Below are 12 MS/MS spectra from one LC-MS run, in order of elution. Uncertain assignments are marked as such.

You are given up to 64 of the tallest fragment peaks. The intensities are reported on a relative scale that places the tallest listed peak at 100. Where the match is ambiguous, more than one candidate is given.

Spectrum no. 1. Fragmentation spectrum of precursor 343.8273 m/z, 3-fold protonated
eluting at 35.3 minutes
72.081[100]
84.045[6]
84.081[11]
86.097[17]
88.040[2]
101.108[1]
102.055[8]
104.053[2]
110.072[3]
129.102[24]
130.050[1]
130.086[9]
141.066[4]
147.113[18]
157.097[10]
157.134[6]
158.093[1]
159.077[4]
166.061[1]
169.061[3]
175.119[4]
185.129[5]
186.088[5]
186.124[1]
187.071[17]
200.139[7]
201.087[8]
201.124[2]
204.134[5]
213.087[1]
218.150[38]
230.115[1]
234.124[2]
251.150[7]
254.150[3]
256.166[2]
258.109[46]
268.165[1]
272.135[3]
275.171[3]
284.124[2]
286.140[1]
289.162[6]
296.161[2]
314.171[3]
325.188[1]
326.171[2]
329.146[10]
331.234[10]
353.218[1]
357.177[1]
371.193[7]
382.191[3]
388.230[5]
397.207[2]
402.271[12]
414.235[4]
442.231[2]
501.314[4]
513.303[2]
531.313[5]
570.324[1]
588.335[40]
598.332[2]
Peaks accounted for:
ion	m/z
y(1)	147.113
y(2)	204.134
y(3)	275.171
b(2)	251.150
b(3)	382.191
y(1)-H2O	129.102
y(1)-NH3	130.086
y(2)-H2O	186.124
imm E-H2O	84.045
imm K-NH3	84.081
imm L/I	86.097
imm D	88.040
imm K	101.108
imm E	102.055
imm M	104.053
imm H	110.072
Top hit: LHMEEDAGK
Conf.: 90%
Probable second peptide in the scan: VGEAIAK [z=2] - b(2) 157.097, y(2) 218.150, b(3) 286.140, y(3) 331.234, b(4) 357.177, y(4) 402.271, y(5) 531.313, y(6) 588.335

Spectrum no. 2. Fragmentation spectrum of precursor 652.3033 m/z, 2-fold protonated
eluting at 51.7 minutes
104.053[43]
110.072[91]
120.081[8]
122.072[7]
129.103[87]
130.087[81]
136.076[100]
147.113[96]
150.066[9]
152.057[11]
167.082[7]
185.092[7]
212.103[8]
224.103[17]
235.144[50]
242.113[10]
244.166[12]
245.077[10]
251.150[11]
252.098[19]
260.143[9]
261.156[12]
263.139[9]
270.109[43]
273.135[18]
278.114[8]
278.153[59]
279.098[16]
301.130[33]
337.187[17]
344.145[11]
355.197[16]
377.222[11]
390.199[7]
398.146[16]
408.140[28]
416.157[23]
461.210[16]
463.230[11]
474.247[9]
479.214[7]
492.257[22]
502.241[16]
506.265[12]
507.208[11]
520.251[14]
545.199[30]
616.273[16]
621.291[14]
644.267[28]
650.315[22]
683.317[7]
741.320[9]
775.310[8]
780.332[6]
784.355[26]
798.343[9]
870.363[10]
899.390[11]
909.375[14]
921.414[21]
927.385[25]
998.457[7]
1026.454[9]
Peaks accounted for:
ion	m/z
y(1)	147.113
y(3)	261.156
y(4)	390.199
y(6)	650.315
b(2)	263.139
y(1)-H2O	129.103
y(1)-NH3	130.087
a(2)	235.144
imm Y	136.076
Top hit: YVYNNPYEGGK
Conf.: 99%

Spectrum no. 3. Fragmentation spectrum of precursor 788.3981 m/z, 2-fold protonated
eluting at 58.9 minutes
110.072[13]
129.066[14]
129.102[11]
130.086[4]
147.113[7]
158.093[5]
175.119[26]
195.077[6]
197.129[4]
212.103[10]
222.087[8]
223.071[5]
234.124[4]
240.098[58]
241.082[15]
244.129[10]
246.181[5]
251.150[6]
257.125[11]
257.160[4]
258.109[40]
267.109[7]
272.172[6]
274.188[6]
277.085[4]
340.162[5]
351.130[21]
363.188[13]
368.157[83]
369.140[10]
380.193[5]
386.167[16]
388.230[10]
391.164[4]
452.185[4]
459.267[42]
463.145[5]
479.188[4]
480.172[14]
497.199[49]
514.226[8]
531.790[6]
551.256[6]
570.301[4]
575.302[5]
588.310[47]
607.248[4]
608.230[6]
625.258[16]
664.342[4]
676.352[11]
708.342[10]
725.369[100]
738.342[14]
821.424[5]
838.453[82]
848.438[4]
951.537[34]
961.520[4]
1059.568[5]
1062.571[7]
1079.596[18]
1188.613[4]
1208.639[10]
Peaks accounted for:
ion	m/z
y(1)	175.119
y(2)	274.188
y(3)	388.230
y(4)	459.267
y(5)	588.310
y(6)	725.369
y(6)²⁺	363.188
y(7)	838.453
y(8)	951.537
y(9)	1079.596
y(10)	1208.639
b(2)	240.098
b(3)	368.157
b(4)	497.199
b(5)	625.258
b(6)	738.342
y(1)-NH3	158.093
y(2)-NH3	257.160
y(5)-H2O	570.301
y(6)-NH3	708.342
y(7)-NH3	821.424
y(9)-NH3	1062.571
y(9)-NH3²⁺	531.790
b(2)-H2O	222.087
b(2)-NH3	223.071
b(3)-NH3	351.130
b(4)-H2O	479.188
b(4)-NH3	480.172
b(5)-H2O	607.248
b(5)-NH3	608.230
a(2)	212.103
a(3)	340.162
int(IH)	251.150
int(QQ)	257.125
int(QE)	258.109
int(HE)	267.109
int(IHE)	380.193
int(QQE)	386.167
int(HEAN)	452.185
int(QQEQ)	514.226
imm H	110.072
Top hit: (-17.03)-QQQEQIIHEANVR
Conf.: 99%

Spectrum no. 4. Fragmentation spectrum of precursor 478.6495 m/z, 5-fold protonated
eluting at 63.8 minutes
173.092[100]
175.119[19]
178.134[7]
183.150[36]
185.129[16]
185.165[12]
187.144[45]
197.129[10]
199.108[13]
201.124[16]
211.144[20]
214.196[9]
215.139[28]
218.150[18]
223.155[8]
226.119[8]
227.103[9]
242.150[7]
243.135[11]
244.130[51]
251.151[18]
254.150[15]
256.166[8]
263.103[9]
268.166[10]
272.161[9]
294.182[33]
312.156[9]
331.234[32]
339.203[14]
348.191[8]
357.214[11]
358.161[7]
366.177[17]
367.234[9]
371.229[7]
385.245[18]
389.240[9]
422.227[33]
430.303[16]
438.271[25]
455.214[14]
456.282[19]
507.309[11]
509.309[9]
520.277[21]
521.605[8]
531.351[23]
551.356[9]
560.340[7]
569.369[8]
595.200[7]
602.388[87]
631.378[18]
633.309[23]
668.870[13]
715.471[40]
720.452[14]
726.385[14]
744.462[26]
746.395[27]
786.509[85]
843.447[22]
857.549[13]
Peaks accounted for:
ion	m/z
y(1)	175.119
y(6)	720.452
y(8)²⁺	507.309
y(11)²⁺	668.870
y(12)²⁺	726.385
b(2)	263.103
a(3)	348.191
Top hit: FDLTYIGQDGEHHRPVVIHR
Conf.: 90%

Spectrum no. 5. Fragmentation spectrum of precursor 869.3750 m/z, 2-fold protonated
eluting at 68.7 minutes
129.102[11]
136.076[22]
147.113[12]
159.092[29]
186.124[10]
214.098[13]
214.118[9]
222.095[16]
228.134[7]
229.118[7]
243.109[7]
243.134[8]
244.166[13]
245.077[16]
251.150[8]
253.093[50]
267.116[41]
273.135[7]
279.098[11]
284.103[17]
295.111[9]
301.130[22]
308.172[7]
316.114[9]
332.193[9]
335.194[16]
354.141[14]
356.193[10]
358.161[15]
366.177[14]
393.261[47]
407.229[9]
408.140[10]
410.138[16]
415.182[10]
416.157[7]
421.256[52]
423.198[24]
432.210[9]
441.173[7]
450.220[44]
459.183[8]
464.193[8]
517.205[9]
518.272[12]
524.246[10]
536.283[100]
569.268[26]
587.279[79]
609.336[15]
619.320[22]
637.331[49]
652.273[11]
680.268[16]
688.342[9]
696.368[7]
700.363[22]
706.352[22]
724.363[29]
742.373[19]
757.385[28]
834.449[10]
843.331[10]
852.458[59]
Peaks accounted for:
ion	m/z
y(1)	147.113
y(2)	244.166
y(3)	407.229
b(2)	295.111
b(3)	410.138
y(1)-H2O	129.102
a(2)	267.116
imm Y	136.076
Top hit: MYDELYTDYHYPK
Conf.: 90%

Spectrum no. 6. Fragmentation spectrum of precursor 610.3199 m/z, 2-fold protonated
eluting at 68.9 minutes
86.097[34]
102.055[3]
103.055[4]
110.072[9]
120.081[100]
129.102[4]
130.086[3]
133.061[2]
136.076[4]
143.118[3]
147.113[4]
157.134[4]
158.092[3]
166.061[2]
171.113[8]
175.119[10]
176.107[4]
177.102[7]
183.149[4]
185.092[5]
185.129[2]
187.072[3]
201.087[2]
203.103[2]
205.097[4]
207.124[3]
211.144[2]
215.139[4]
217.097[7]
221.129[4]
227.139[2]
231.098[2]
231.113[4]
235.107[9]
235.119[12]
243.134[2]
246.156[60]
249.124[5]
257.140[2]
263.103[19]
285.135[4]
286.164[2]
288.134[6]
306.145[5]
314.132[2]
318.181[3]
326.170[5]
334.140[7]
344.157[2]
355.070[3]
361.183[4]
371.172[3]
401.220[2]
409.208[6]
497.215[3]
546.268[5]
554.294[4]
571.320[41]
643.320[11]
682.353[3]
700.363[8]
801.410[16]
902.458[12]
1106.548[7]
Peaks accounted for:
ion	m/z
y(1)	175.119
y(2)	246.156
y(3)	361.183
y(5)	571.320
y(5)²⁺	286.164
y(6)	700.363
y(7)	801.410
y(8)	902.458
y(10)	1106.548
b(2)	171.113
b(3)	318.181
y(1)-NH3	158.092
y(3)-NH3	344.157
y(5)-NH3	554.294
y(6)-H2O	682.353
b(4)-H2O	401.220
a(2)	143.118
int(GF-CO)	177.102
int(PI-CO)	183.149
int(TT-H2O)	185.092
int(DA)	187.072
int(TT)	203.103
int(GF)	205.097
int(PI)	211.144
int(FT-CO)	221.129
int(TE)	231.098
int(FT-H2O)	231.113
int(FT)	249.124
int(GFT-H2O)	288.134
int(GFT)	306.145
int(PID)	326.170
imm L/I	86.097
imm E	102.055
imm F	120.081
Top hit: IGFTTEPIDAR
Conf.: 99%

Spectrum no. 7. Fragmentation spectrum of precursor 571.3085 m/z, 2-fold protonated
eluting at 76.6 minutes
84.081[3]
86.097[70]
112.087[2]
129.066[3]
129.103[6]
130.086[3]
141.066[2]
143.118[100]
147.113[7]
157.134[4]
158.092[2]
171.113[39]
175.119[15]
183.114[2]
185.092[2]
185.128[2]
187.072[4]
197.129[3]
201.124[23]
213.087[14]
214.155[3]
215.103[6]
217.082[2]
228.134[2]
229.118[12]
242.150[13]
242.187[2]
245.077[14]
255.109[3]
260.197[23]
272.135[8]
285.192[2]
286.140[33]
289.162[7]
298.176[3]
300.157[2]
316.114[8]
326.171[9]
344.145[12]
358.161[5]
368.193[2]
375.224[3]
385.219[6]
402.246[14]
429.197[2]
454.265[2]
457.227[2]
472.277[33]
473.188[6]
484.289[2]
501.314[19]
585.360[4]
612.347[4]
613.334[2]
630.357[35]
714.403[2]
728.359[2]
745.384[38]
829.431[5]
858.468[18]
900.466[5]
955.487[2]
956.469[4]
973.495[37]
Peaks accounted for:
ion	m/z
y(1)	147.113
y(2)	260.197
y(3)	375.224
y(4)	472.277
y(5)	585.360
y(6)	714.403
y(7)	829.431
y(8)	900.466
b(2)	129.066
b(3)	242.150
y(1)-H2O	129.103
y(1)-NH3	130.086
y(2)-H2O	242.187
y(4)-H2O	454.265
a(3)	214.155
int(LAD)	300.157
int(ADE)	316.114
int(IPD)	326.171
int(DEI)	358.161
int(LADE)	429.197
imm K-NH3	84.081
imm L/I	86.097
Top hit: AGLADEIPDIK
Conf.: 99%

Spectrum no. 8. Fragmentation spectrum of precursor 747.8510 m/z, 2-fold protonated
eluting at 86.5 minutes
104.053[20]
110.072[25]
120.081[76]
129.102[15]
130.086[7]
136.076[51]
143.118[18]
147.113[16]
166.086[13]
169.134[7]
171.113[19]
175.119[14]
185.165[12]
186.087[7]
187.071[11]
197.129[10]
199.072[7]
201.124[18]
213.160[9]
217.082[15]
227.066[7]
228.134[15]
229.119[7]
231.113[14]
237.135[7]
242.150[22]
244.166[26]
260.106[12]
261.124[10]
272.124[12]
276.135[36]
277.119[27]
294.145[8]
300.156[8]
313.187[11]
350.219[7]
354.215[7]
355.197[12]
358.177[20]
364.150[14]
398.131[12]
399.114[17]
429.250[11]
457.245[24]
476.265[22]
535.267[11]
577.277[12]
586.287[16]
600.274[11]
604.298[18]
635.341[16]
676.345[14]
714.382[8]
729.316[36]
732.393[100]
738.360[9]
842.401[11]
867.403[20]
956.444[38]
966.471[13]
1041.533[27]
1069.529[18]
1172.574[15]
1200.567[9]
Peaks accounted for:
ion	m/z
y(1)	175.119
y(4)	476.265
y(6)	738.360
y(7)	867.403
y(8)	966.471
b(2)-NH3	227.066
b(4)-H2O	398.131
b(4)-NH3	399.114
imm M	104.053
imm F	120.081
Top hit: QDGDLVEFDAMVR
Conf.: 90%

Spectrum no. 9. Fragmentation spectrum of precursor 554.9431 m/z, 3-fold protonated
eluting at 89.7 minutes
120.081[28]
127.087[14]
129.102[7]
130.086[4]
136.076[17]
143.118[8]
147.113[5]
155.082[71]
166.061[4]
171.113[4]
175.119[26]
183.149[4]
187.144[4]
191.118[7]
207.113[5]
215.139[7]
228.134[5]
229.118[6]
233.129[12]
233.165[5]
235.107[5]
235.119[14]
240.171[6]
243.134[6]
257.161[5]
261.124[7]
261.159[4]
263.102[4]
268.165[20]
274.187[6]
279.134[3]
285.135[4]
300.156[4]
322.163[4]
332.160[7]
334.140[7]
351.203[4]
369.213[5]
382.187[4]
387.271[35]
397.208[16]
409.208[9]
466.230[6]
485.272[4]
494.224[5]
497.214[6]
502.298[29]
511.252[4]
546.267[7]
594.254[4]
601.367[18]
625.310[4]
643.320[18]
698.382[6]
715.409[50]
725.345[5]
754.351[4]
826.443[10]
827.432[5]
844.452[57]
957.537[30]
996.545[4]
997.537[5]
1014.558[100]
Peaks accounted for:
ion	m/z
y(1)	147.113
y(3)	409.208
y(4)	546.267
y(5)	643.320
y(5)²⁺	322.163
y(1)-H2O	129.102
y(1)-NH3	130.086
y(5)-H2O	625.310
y(6)-H2O	754.351
a(2)	183.149
imm F	120.081
imm Y	136.076
Top hit: LPYAFDALEPHFDK
Conf.: 90%

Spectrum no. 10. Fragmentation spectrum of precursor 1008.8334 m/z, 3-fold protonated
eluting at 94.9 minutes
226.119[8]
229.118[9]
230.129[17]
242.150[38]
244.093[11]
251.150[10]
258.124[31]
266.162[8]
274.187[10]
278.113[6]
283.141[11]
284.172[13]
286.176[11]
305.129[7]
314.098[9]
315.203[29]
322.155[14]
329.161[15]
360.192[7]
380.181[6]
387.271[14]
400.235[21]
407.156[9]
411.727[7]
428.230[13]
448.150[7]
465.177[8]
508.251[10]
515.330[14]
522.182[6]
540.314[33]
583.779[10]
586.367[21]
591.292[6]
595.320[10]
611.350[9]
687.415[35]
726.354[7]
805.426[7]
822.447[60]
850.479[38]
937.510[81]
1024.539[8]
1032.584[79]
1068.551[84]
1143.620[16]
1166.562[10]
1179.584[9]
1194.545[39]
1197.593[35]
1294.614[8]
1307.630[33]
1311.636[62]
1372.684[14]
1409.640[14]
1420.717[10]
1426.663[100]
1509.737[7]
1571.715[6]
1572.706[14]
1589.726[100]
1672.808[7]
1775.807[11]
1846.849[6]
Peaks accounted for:
ion	m/z
y(2)	284.172
y(9)	1024.539
y(12)	1372.684
y(13)	1509.737
y(14)	1672.808
b(3)	286.176
y(2)-H2O	266.162
Top hit: TAIYNEIEVYGVYHGYQGLLNDDIHK
Conf.: 60%
Probable second peptide in the scan: VAAWYDNEMSYTAQLVR [z=2] - b(3) 242.150, y(2) 274.187, y(3) 387.271, b(4) 428.230, y(4) 515.330, y(5) 586.367, b(5) 591.292, y(6) 687.415, y(7) 850.479, y(8) 937.510, y(9) 1068.551, y(10) 1197.593, y(11) 1311.636, y(12) 1426.663, y(13) 1589.726, y(14) 1775.807, y(15) 1846.849

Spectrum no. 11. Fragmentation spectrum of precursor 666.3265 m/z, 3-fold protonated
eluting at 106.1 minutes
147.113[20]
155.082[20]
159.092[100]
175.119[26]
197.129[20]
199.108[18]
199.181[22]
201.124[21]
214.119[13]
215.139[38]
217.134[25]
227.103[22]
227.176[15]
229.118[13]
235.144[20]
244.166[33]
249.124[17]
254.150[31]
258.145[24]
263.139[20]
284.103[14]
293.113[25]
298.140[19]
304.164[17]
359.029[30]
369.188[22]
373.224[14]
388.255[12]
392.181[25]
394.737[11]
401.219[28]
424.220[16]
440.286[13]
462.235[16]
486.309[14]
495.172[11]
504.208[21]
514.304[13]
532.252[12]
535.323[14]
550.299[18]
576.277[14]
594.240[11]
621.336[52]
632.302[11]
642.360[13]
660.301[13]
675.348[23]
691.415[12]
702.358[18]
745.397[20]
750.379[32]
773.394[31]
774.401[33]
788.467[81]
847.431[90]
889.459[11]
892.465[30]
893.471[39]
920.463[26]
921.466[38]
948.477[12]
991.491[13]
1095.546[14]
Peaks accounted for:
ion	m/z
y(1)	175.119
y(2)	304.164
y(4)	550.299
y(5)	621.336
y(6)	750.379
y(7)	847.431
y(7)²⁺	424.220
y(8)	948.477
y(9)	1095.546
a(2)	215.139
int(PEA)	298.140
int(PFGSD)	504.208
Top hit: ELPFGSDGVFTPEAFVER
Conf.: 90%
Probable second peptide in the scan: RPDYIGAFWNVVNWEK [z=3] - y(1) 147.113, b(3) 369.188, y(3) 462.235, b(4) 532.252, y(4) 576.277, y(5) 675.348, b(6) 702.358, b(7) 773.394, b(8) 920.463

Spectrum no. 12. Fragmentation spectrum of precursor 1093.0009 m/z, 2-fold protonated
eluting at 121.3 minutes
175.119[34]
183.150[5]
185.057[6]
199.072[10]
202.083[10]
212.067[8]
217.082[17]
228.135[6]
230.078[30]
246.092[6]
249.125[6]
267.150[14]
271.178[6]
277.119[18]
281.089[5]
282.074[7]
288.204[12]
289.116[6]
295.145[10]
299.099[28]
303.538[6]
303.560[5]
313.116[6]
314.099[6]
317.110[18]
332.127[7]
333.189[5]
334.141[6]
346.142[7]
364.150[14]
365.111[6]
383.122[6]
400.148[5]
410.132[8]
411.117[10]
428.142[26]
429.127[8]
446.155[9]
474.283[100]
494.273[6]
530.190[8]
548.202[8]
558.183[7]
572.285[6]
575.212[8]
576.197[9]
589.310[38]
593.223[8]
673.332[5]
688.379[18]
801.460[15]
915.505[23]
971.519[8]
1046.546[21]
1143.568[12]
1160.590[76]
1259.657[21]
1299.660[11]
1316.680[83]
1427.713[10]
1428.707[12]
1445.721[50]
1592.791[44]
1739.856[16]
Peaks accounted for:
ion	m/z
y(1)	175.119
y(2)	288.204
y(3)	474.283
y(4)	589.310
y(5)	688.379
y(6)	801.460
y(7)	915.505
y(8)	1046.546
y(9)	1160.590
y(10)	1259.657
y(11)	1316.680
y(12)	1445.721
y(13)	1592.791
y(14)	1739.856
b(2)	230.078
b(3)	317.110
b(4)	446.155
b(5)	593.223
y(2)-NH3	271.178
y(4)-NH3	572.285
y(9)-NH3	1143.568
y(11)-NH3	1299.660
y(12)-H2O	1427.713
y(12)-NH3	1428.707
b(2)-H2O	212.067
b(3)-H2O	299.099
b(4)-H2O	428.142
b(4)-NH3	429.127
b(5)-H2O	575.212
b(5)-NH3	576.197
a(2)	202.083
a(3)	289.116
int(SE-H2O)	199.072
int(SE)	217.082
int(NL)	228.135
int(NM)	246.092
int(EF-CO)	249.125
int(FF-CO)	267.150
int(EF)	277.119
int(FF)	295.145
int(FEG)	334.141
int(SEF-H2O)	346.142
int(SEF)	364.150
Top hit: DNSEFFEGVNMNLVDWLR
Conf.: 99%

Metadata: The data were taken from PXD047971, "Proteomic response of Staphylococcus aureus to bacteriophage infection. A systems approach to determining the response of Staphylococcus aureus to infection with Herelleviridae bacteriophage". The origin of the sample is Staphylococcus aureus. Recorded for this sample: strain: SA191REV (sequence type 239); material: cells; medium: LB. Digestion was done with trypsin. Mass spectrometer: Q Exactive HF.